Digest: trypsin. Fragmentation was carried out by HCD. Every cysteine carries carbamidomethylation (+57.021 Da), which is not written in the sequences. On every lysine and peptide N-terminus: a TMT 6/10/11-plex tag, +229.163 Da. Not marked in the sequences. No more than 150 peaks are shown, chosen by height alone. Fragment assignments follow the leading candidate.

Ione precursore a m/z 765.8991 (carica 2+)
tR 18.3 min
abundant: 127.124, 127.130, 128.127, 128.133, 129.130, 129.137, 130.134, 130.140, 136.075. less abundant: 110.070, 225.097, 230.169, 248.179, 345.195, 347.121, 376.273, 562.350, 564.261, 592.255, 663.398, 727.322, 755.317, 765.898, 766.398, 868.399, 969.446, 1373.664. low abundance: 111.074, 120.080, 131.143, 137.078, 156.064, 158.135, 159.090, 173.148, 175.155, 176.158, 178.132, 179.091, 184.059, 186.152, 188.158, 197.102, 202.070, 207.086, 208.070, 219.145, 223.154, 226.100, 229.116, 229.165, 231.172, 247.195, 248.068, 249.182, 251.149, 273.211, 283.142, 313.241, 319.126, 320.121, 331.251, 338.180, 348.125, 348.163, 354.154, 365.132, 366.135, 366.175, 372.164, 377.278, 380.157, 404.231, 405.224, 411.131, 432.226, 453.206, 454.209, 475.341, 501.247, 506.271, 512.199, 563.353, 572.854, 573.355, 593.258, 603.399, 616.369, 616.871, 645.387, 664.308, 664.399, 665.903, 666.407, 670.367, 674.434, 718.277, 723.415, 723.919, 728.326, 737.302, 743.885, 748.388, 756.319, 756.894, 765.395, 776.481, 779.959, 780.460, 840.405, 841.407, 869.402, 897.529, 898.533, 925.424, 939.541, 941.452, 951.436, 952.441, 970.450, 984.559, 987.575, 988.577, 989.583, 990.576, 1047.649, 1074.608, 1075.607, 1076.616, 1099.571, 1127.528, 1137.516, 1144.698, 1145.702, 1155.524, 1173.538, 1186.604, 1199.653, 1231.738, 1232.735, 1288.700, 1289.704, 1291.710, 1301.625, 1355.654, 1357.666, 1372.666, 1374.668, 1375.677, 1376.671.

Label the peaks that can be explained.
127.124: tag reporter, 127.130: tag reporter, 128.127: tag reporter, 128.133: tag reporter, 129.130: tag reporter, 129.137: tag reporter, 130.134: tag reporter, 130.140: tag reporter, 131.143: tag reporter, 136.075: imm(Y), 137.078: imm(Y) iso1, 159.090: imm(W), 230.169: cleaved tag, 231.172: cleaved tag iso1, 248.068: int SC, 345.195: b1, 376.273: y1, 377.278: y1 iso1, 404.231: a2, 411.131: int SCY, 432.226: b2, 562.350: y2, 563.353: y2 iso1, 564.261: a3, 592.255: b3, 593.258: b3 iso1, 645.387: y3-H2O, 663.398: y3, 664.399: y3 iso1, 727.322: a4, 728.326: a4 iso1, 737.302: b4-H2O, 755.317: b4, 756.319: b4 iso1, 756.894: p-H2O 2+, 765.898: p 2+, 766.398: p 2+ iso1, 776.481: y4, 840.405: a5, 841.407: a5 iso1, 868.399: b5, 869.402: b5 iso1, 939.541: y5, 941.452: a6, 951.436: b6-H2O, 952.441: b6-H2O iso1, 969.446: b6, 970.450: b6 iso1, 1099.571: y6, 1127.528: a7, 1137.516: b7-H2O, 1155.524: b7, 1186.604: y7

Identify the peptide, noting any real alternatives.
DSCYLTWK
Confidence: 0.99

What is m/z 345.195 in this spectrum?
That peak, m/z 345.195, is b1: the first residue (D), charge 1+.